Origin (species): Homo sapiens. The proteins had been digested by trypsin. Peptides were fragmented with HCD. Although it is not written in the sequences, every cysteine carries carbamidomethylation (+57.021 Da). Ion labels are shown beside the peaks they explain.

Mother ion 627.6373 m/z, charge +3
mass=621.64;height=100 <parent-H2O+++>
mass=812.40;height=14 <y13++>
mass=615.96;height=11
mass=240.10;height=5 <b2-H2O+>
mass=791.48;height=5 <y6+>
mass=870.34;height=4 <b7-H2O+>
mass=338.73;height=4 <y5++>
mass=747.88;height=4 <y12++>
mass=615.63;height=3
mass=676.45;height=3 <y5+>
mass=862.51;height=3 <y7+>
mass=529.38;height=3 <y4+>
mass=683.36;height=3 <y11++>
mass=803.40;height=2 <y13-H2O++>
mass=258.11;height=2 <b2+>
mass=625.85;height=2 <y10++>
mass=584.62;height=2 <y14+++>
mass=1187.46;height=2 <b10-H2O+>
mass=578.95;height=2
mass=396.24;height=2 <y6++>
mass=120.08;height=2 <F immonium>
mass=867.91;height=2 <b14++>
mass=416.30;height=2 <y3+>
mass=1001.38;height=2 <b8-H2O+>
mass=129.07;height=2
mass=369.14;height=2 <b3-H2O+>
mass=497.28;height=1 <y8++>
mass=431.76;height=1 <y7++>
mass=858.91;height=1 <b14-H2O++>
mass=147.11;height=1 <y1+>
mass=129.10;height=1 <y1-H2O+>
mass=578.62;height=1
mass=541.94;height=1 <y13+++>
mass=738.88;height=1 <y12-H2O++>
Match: EQEEDKEMADFLRIK [firm, 99%]
Mods: none; Calculated mass: 1879.8986 Da; Precursor mass error: -4.5 ppm; Intensity explained: 90%; From protein: bMERB domain-containing protein 1 (BMERB1, Q96MC5); Protein positions: 141-155; Protein's organism: Homo sapiens; Measured neutral mass: 1879.890 Da; Stretches of unproven order: K6-E7, R13-I14